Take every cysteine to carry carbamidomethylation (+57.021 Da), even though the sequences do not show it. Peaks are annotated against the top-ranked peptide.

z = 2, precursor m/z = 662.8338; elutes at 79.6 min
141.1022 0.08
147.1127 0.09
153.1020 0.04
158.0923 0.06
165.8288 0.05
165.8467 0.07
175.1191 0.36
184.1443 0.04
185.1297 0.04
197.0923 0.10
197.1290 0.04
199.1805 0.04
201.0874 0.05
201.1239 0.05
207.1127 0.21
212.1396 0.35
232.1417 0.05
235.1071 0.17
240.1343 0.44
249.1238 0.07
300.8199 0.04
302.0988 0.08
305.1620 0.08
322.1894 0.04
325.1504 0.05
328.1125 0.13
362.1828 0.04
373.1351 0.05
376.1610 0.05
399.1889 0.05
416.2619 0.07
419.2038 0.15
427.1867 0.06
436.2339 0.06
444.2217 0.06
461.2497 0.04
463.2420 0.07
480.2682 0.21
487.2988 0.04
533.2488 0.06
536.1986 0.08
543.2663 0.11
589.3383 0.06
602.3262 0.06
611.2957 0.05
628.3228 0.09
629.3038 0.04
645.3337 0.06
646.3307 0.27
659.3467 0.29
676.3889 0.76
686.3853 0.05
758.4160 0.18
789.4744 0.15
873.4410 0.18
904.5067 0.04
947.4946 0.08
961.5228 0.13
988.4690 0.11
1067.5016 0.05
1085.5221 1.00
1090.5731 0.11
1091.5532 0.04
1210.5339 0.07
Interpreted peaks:
ion	m/z
y1	175.1191
y4	480.2682
y6	676.3889
y7	789.4744
y8	904.5067
y9	961.5228
y10	1090.5731
b2	235.1071
b5	536.1986
y1-NH3	158.0923
y4-NH3	463.2420
a2	207.1127
internal-EGD	302.0988
internal-AEGD	373.1351
Top hit: YAEGDIPVPHAR
Match confidence: near certain
Other possibilities: none in contention
Modifications: none; Calculated mass: 1323.6571 Da; Error: -3.1 ppm; Explained intensity: 31%; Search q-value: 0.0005; From protein: Nicotinate-nucleotide pyrophosphorylase [carboxylating] (Qprt, Q5I0M2); Observed mass: 1323.653 Da; Order not fixed by the main ion series: Y1-A2, P7-V8, P9-A11

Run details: Sample organism: Rattus norvegicus. Experimental condition: strain: Sprague-Dawley; material: liver; treatment: disulfiram; dose: 100 mg/kg body weight; medium: standard diet; time: 12 weeks. The peptides result from digestion with trypsin. Instrument used: Q Exactive. Fragmentation used: HCD.